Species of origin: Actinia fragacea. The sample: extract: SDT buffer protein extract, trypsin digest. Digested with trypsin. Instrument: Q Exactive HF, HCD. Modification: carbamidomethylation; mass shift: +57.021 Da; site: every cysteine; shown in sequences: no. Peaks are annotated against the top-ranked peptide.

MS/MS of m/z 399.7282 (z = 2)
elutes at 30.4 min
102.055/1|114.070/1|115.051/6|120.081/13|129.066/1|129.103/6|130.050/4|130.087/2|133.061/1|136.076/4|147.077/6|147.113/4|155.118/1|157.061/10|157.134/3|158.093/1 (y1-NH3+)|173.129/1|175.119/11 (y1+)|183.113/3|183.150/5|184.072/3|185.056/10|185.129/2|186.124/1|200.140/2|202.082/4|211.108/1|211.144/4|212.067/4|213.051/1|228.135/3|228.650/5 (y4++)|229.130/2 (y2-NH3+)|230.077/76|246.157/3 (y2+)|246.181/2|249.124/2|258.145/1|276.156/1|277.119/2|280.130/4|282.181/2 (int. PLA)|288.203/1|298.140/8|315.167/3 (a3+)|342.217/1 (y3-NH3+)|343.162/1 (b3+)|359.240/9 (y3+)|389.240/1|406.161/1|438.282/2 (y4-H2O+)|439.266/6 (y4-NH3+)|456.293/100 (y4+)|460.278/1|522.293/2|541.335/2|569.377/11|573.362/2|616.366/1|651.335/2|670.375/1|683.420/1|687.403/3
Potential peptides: {"QDVPLAR": "fairly high"}
PTMs: none; Monoisotopic mass: 797.4396 Da; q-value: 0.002; Source protein: Uncharacterized protein LOC116304858 (LOC116304858, A0A6P8IX27); Precursor neutral mass: 797.442 Da